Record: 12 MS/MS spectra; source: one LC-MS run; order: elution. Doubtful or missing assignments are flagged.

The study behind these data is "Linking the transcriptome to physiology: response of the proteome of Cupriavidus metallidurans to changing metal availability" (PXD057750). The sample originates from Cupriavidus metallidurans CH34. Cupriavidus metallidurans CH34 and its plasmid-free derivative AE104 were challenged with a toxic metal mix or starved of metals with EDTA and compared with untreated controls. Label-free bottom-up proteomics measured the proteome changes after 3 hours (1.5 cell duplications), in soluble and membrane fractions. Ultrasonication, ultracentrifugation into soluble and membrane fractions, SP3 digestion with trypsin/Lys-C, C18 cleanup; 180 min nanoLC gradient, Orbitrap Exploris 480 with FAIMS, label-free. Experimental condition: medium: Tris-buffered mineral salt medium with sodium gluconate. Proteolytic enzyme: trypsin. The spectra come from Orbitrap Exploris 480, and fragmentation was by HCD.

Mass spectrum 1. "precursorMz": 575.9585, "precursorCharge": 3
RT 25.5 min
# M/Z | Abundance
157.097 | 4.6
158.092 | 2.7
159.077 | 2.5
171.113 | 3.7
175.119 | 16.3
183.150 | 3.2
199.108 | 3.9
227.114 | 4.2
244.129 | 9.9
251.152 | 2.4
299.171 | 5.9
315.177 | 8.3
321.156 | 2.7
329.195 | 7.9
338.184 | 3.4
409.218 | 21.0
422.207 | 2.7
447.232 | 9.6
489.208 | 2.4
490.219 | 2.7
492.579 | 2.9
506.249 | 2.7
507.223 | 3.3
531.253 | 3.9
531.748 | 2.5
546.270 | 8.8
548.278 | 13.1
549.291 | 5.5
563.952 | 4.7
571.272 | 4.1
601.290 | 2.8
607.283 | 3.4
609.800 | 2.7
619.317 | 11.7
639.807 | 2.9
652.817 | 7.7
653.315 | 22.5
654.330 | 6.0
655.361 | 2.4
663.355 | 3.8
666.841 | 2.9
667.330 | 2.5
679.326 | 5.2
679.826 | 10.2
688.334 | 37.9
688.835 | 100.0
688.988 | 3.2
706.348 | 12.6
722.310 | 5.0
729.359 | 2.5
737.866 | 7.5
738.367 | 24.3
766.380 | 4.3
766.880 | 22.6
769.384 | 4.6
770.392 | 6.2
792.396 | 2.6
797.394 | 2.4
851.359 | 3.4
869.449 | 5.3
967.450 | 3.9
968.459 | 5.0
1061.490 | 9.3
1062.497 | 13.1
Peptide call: unassigned

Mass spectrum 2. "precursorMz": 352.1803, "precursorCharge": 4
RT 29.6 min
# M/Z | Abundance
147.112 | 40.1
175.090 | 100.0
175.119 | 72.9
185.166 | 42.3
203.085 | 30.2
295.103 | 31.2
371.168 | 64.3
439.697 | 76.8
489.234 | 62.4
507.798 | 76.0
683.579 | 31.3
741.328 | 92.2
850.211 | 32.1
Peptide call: LAMLVHHDDAQR, probable, 90%
Fragment ions:
int. AM-CO 175.090
y1+ 175.119
int. AM 203.085
y6++ 371.168
y7++ 439.697
y6+ 741.328

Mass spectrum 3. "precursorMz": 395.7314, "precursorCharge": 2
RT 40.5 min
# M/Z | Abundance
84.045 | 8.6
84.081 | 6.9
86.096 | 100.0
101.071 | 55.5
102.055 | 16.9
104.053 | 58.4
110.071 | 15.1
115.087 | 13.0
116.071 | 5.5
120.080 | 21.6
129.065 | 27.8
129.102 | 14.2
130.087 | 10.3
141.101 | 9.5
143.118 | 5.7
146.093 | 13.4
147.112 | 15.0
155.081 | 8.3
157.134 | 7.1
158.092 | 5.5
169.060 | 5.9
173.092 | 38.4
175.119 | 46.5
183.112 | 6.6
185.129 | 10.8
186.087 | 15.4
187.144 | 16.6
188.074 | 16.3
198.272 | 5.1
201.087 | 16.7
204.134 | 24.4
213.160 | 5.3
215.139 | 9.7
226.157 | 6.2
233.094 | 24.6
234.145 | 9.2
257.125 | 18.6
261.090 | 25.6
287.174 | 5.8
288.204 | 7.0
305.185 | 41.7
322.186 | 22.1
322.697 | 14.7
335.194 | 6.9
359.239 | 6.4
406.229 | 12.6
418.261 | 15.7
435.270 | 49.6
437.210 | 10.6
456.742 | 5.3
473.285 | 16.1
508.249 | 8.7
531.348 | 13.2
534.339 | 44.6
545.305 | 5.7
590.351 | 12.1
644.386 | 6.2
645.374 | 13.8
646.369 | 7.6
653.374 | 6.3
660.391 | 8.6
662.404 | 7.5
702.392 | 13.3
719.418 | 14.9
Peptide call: AGQVLFR, probable, 95%
Fragment ions:
immonium Q-NH3 84.045
immonium L/I 86.096
a2+ 101.071
immonium F 120.080
b2+ 129.065
y1-NH3+ 158.092
y1+ 175.119
int. GQ 186.087
int. VL 213.160
b3+ 257.125
y2+ 322.186
y3+ 435.270
y4+ 534.339
y5-NH3+ 645.374
y5+ 662.404
y6-NH3+ 702.392
y6+ 719.418

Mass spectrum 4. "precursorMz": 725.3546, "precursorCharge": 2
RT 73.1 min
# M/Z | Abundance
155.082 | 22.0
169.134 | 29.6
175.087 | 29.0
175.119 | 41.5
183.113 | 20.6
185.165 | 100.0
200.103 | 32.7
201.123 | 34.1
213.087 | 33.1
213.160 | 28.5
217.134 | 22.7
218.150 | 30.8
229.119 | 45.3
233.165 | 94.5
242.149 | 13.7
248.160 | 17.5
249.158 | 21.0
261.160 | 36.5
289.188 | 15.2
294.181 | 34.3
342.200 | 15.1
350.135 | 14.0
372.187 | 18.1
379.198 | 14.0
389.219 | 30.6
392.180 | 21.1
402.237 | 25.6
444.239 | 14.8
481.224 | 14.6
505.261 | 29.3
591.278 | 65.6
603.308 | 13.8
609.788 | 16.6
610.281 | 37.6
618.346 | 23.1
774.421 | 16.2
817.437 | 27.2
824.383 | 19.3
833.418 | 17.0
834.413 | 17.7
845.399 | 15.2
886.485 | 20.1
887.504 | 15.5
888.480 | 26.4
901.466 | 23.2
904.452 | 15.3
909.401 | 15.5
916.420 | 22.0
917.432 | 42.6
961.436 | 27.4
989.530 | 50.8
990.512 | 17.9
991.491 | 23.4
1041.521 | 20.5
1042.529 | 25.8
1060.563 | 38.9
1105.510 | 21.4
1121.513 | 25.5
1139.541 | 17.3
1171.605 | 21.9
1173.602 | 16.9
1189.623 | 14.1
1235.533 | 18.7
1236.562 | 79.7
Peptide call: EVLFHDVSNDFK, possible, 60%
Fragment ions:
a2+ 201.123
b2+ 229.119
y2+ 294.181
b3+ 342.200
y3-NH3+ 392.180
y8++ 481.224
y5+ 610.281
y7+ 824.383
y8+ 961.436
Probable co-eluting peptide: FLQATAAQITDAAK, 2+, precursor 724.89. Ions: y2+ 218.150, b2+ 261.160, y3+ 289.188, b3+ 389.219, y5+ 505.261, y6+ 618.346, y8+ 817.437, y9+ 888.480, y10+ 989.530, y11+ 1060.563

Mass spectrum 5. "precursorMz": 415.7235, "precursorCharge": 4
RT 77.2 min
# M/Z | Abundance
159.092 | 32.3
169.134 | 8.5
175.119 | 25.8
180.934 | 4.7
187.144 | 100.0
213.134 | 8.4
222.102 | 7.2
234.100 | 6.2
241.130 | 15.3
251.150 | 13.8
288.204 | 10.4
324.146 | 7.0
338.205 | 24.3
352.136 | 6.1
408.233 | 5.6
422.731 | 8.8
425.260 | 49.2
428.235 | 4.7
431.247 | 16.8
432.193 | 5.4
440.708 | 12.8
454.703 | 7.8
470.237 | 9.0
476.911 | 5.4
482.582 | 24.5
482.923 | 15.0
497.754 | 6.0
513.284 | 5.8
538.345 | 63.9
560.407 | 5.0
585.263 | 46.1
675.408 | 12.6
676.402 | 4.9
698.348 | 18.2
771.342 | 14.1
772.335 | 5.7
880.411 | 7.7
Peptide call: no peptide assigned

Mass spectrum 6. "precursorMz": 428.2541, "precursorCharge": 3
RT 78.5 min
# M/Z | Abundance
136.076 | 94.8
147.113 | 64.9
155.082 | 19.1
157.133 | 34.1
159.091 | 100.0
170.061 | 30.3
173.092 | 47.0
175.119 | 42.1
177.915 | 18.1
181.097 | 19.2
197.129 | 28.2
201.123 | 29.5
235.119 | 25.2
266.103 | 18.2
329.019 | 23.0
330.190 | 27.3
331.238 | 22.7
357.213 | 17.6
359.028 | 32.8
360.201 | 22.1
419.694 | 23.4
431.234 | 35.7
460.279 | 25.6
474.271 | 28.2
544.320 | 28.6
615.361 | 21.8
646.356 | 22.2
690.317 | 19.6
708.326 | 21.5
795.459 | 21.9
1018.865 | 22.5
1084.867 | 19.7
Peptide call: LTAALPTAIANAR, confident, 98%
Fragment ions:
y1+ 175.119
b2-H2O+ 197.129
b4+ 357.213
y3+ 360.201
y4+ 431.234
y5+ 544.320
y6+ 615.361
y8-H2O+ 795.459

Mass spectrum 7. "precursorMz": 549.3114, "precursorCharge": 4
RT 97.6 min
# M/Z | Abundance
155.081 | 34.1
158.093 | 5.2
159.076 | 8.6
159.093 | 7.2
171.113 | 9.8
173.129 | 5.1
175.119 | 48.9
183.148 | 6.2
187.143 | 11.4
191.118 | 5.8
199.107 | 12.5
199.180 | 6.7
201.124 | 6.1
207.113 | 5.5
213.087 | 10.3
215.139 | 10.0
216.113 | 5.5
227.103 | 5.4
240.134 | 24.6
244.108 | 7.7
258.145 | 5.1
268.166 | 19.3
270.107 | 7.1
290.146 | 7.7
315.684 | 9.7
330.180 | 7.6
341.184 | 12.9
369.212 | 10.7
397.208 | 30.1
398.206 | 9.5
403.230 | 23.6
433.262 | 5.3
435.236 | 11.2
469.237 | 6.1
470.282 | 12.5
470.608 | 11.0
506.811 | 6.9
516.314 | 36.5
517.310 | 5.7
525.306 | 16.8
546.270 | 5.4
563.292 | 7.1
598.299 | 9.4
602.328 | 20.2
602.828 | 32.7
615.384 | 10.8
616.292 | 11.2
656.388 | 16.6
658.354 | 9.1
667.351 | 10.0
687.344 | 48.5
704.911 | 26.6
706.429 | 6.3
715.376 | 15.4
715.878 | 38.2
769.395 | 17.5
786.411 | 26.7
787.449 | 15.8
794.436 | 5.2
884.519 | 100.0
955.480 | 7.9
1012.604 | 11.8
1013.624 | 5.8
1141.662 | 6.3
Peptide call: none found

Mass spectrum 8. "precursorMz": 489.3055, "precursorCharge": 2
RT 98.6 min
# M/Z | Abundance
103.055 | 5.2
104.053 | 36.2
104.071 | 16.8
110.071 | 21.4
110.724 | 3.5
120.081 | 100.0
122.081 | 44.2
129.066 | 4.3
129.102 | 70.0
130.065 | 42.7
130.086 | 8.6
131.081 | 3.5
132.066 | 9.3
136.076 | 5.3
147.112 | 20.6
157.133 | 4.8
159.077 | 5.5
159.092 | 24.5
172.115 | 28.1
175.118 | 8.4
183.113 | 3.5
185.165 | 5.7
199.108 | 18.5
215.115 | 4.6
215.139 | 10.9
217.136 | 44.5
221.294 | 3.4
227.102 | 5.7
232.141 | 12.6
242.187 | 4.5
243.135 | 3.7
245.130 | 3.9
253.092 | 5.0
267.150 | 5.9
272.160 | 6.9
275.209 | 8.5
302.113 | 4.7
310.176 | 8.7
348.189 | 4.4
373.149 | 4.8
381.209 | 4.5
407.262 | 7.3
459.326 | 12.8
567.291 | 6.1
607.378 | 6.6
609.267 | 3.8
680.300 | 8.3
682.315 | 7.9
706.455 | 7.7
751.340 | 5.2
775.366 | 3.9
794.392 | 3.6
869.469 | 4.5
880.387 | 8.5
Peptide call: not identified

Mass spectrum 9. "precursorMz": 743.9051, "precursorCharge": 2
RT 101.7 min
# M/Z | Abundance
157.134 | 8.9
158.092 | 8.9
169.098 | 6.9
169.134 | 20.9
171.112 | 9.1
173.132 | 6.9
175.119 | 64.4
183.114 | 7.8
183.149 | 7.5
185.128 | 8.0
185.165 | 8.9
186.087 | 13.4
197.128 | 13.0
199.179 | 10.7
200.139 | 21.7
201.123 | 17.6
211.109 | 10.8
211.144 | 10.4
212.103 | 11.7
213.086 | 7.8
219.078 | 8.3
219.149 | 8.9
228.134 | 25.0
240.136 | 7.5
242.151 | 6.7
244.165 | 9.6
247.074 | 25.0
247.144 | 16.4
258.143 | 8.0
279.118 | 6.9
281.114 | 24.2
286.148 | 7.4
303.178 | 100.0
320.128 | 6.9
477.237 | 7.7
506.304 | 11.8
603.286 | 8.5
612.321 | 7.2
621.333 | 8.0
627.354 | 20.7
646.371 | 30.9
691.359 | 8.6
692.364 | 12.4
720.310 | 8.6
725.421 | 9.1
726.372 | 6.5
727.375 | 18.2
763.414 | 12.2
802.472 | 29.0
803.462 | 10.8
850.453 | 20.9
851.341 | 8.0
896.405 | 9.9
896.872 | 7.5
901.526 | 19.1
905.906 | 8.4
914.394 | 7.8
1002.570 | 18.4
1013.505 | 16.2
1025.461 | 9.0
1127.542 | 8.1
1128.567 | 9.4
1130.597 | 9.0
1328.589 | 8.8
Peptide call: NLEQTVGVPLFNR, probable, 85%
Fragment ions:
y1-NH3+ 158.092
y1+ 175.119
a2+ 200.139
b2-NH3+ 211.109
b2+ 228.134
int. TVG-H2O 240.136
int. TVG 258.143
y11-H2O++ 621.333
y5+ 646.371
y8+ 901.526
y9+ 1002.570

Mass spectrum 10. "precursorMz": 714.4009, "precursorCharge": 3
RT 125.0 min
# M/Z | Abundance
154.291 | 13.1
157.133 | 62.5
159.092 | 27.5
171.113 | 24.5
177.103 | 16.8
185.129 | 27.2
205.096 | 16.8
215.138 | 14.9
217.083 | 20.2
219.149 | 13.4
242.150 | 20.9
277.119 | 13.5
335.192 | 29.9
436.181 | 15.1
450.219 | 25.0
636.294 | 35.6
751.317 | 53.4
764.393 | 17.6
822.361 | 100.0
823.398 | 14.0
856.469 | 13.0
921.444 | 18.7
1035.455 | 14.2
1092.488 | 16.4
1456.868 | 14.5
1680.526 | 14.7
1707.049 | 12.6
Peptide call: no reliable match
Some peaks fit a peptide that may have been co-isolated: ALGFEFVASEGNVADWDSTK, 3+, precursor 715.00. Ions: b2+ 185.129, b3+ 242.150, y3+ 335.192, y4+ 450.219, y5+ 636.294, b7+ 764.393, y7+ 822.361, y10+ 1092.488

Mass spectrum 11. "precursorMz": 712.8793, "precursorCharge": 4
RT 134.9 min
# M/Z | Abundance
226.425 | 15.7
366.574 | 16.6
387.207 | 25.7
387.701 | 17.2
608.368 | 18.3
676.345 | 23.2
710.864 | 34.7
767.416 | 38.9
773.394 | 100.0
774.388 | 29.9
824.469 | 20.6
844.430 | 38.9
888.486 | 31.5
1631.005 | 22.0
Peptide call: KVLDNNVISNHWLIQMVAPQMIER, possible, 60%
Fragment ions:
y6++ 387.207
y5+ 676.345
b12++ 710.864
b13++ 767.416
y6+ 773.394
y7+ 844.430

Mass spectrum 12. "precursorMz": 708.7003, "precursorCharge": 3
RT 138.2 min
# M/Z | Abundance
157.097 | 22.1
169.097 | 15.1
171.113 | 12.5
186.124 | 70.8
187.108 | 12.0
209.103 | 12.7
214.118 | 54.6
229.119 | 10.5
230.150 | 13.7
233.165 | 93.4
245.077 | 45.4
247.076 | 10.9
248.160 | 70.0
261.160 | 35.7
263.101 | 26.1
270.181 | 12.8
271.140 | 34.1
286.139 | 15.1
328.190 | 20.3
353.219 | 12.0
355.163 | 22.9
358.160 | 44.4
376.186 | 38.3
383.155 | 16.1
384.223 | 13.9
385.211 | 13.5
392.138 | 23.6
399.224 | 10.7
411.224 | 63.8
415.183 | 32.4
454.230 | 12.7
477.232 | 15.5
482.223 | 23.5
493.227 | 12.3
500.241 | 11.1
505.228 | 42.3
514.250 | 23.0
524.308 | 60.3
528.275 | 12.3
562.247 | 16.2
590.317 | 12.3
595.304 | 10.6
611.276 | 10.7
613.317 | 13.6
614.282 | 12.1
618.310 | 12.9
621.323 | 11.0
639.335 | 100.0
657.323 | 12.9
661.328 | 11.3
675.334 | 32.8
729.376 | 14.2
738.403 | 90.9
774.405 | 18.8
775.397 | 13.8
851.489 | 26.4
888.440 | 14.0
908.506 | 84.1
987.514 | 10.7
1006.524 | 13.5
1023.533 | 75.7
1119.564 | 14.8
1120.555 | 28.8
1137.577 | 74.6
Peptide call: no confident match